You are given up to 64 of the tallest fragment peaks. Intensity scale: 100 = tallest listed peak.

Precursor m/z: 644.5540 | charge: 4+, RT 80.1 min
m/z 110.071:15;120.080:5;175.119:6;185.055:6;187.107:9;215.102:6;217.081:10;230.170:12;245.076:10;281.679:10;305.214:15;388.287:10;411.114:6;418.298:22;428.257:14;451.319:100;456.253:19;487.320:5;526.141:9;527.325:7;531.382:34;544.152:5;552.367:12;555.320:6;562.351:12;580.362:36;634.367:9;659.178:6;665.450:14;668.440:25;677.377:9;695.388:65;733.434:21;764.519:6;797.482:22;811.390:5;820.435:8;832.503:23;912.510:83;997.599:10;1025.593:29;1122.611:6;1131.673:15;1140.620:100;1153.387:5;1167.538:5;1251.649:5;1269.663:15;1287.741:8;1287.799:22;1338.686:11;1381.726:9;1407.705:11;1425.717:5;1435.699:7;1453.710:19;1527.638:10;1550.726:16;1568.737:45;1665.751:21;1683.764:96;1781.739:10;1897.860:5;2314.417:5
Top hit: [+304.2071]-LLHEDLDES[+79.9663]DDDVDEK[+304.2071] (very high, 99%)
Modifications: a TMTpro tag on the N-terminus, phosphorylation on S9 and a TMTpro tag on K16 | Formula: C93[13C]14H170N21[15N]4O45P | Backbone bonds with an ion: 12 of 15 | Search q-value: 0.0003 | From protein: Arf-GAP with SH3 domain, ANK repeat and PH domain-containing protein 2 (Asap2, Q7SIG6) | Observed mass: 2574.187 Da
Fragment annotation:
mz,ion
110.071,imm H
187.107,internal-DV-CO
215.102,internal-DV
217.081,internal-ED-CO
245.076,internal-ED
281.679,y2-H2O^2+
305.214,cleaved tag
418.298,b1
451.319,y1
531.382,b2
562.351,y2-H2O
580.362,y2
668.440,b3
677.377,y3-H2O
695.388,y3
797.482,b4
912.510,b5
997.599,a6
1025.593,b6
1122.611,b7-H2O
1140.620,b7
1251.649,b8-H2O
1269.663,b8
1338.686,b9-H3PO4
1453.710,b10-H3PO4
1568.737,b11-H3PO4
1683.764,b12-H3PO4
1781.739,b12
1897.860,b14-H3PO4

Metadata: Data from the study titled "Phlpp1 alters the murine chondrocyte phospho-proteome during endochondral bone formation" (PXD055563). The specimen is from Mus musculus. The sample: material: chondrocytes; extract: phosphopeptide enriched (Fe-NTA); fraction: 12. Proteolysis: trypsin. Instrument of acquisition: Orbitrap Fusion Lumos.